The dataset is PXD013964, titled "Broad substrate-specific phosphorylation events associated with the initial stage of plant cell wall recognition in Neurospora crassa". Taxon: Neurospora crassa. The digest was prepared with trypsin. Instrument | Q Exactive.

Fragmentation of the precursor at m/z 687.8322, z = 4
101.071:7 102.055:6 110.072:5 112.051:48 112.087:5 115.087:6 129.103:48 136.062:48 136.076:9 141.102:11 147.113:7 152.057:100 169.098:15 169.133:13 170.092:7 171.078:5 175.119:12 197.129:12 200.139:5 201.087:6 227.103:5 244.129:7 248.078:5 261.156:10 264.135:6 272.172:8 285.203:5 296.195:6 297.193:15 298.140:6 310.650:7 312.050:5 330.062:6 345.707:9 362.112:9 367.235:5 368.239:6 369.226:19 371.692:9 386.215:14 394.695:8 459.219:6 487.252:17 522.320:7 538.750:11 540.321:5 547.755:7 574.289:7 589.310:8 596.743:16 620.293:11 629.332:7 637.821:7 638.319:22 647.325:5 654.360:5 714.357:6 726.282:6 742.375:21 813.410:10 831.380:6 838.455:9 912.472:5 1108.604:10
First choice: RKT(+79.97)AT(+79.97)PAEEAEPAKPVVAPASPENK
Confidence: 0.99
Alternatives: n/a
Mods: phosphorylation on T3 and phosphorylation on T5 | Calculated monoisotopic mass: 2747.2932 Da | Precursor error: +2.3 ppm | Explained intensity: 27% | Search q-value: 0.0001 | From protein: HMG box domain-containing protein (NCU03126, Q7SFW9) | Position in protein: 266-290 | Organism: Neurospora crassa | Order taken from the database: R1-K2, T3-K14, P15-V16, P19-A20, P22-E23
Assigned peaks:
101.071 7 unknown
102.055 6 Imm-E
110.072 5 unknown
112.051 48 unknown
112.087 5 Imm-R-NH3
115.087 6 unknown
129.103 48 y1-H2O
136.062 48 unknown
136.076 9 unknown
141.102 11 unknown
147.113 7 y1
152.057 100 unknown
169.098 15 unknown
169.133 13 unknown
170.092 7 unknown
171.078 5 unknown
175.119 12 unknown
197.129 12 unknown
200.139 5 unknown
201.087 6 unknown
227.103 5 unknown
244.129 7 y4^2
248.078 5 unknown
261.156 10 y2
264.135 6 unknown
272.172 8 unknown
285.203 5 b2
296.195 6 unknown
297.193 15 unknown
298.140 6 unknown
310.650 7 b5-H3PO4^2
312.050 5 unknown
330.062 6 unknown
345.707 9 unknown
362.112 9 unknown
367.235 5 unknown
368.239 6 b3-H3PO4
369.226 19 unknown
371.692 9 y7^2
386.215 14 unknown
394.695 8 b7-H3PO4^2
459.219 6 b8-H3PO4^2
487.252 17 y4
522.320 7 unknown
538.750 11 unknown
540.321 5 unknown
547.755 7 unknown
574.289 7 y5
589.310 8 unknown
596.743 16 unknown
620.293 11 b5-H3PO4
629.332 7 unknown
637.821 7 unknown
638.319 22 unknown
647.325 5 unknown
654.360 5 unknown
714.357 6 unknown
726.282 6 unknown
742.375 21 y7
813.410 10 y8
831.380 6 unknown
838.455 9 unknown
912.472 5 y9
1108.604 10 y11